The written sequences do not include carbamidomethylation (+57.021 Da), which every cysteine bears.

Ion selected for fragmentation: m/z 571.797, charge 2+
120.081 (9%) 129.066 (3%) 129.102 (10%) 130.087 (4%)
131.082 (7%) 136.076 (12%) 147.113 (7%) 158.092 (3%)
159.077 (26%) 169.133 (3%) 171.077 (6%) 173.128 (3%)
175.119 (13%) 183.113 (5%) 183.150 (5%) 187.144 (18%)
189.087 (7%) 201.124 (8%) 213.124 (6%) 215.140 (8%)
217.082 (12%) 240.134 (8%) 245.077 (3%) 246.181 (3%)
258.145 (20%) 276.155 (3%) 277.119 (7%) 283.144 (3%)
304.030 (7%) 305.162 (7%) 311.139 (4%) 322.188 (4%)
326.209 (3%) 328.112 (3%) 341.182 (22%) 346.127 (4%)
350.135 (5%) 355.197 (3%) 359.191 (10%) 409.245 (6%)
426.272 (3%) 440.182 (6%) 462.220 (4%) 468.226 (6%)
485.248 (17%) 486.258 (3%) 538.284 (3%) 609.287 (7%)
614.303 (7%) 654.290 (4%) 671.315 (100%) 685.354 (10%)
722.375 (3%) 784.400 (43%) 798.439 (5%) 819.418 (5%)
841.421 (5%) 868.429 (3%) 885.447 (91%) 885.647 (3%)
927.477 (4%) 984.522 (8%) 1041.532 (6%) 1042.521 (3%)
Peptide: TGVTIGEYFR
Posterior probability: 99%
PTMs: none | Chemical formula: C52H79N13O16 | Theoretical neutral mass: 1141.5768 Da | Matched intensity: 73% | Cleavages seen: 8 of 9 | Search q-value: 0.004 | From protein: ATP synthase subunit alpha (atpA, A0AAI8MN17) | Residues: 243-252 | Organism: Helicobacter cinaedi | Measured neutral mass: 1141.579 Da
Interpreted peaks: 175.119 y1, 322.188 y2, 485.248 y3, 671.315 y5, 784.400 y6, 885.447 y7, 984.522 y8, 1041.532 y9, 159.077 b2, 258.145 b3, 359.191 b4, 158.092 y1-NH3, 305.162 y2-NH3, 468.226 y3-NH3, 654.290 y5-NH3, 240.134 b3-H2O, 341.182 b4-H2O, 131.082 a2, 173.128 internal VT-CO, 183.113 internal VT-H2O, 187.144 internal TI-CO, 201.124 internal VT, 215.140 internal TI, 283.144 internal YF-CO, 311.139 internal YF, 350.135 internal GEY, 440.182 internal EYF, 120.081 immonium F, 136.076 immonium Y

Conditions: organism=Helicobacter cinaedi CCUG 18818 = ATCC BAA-847. The sample: strain: ATCC BAA-847. Proteolysis: trypsin. Mass spectrometer used: Q Exactive HF.